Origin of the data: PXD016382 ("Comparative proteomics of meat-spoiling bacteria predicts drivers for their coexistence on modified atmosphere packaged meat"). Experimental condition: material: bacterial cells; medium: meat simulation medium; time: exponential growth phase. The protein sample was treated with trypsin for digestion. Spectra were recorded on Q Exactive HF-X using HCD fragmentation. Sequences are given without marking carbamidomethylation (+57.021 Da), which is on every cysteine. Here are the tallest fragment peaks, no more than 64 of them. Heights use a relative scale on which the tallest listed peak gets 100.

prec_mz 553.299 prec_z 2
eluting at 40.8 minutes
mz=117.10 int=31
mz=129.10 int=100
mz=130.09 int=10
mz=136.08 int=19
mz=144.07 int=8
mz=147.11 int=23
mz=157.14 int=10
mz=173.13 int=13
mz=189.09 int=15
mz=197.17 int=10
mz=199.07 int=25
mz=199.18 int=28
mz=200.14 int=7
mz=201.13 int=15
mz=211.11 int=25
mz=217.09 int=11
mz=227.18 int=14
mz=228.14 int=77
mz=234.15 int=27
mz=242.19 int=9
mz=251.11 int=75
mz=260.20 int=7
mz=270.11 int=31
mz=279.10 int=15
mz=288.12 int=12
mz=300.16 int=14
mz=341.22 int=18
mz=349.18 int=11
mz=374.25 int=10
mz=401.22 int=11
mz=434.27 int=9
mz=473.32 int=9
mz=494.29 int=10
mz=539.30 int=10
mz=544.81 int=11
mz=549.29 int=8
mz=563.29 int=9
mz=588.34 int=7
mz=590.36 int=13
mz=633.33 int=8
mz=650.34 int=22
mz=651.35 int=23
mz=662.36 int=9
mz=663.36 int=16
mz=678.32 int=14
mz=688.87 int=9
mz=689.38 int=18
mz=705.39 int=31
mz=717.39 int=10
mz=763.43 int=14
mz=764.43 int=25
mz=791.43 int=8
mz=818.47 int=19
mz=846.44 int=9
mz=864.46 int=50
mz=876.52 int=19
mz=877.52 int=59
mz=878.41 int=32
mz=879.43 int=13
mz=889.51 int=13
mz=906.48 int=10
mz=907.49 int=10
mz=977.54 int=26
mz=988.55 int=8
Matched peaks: 147.11: y1, 234.15: y2, 434.27: y4, 590.36: y6, 705.39: y7, 818.47: y8, 889.51: y9, 217.09: b2, 288.12: b3, 129.10: y1-H2O, 130.09: y1-NH3, 199.07: b2-H2O, 270.11: b3-H2O, 189.09: a2, 300.16: internal-AID
Possible identities:
#1 DTAIDGVSISK | 0.99
Formula: C46H80N12O19
Monoisotopic mass: 1104.5663 Da
Matched intensity: 28%
Cleavages seen: 7 of 10
Residues whose order the peaks leave open: D1-T2, G6-V7, S8-I9
Probably co-isolated: VQLITTVDSK (2+), giving 228.14: b2, 341.22: b3, 349.18: y3, 549.29: y5, 650.34: y6, 763.43: y7, 876.52: y8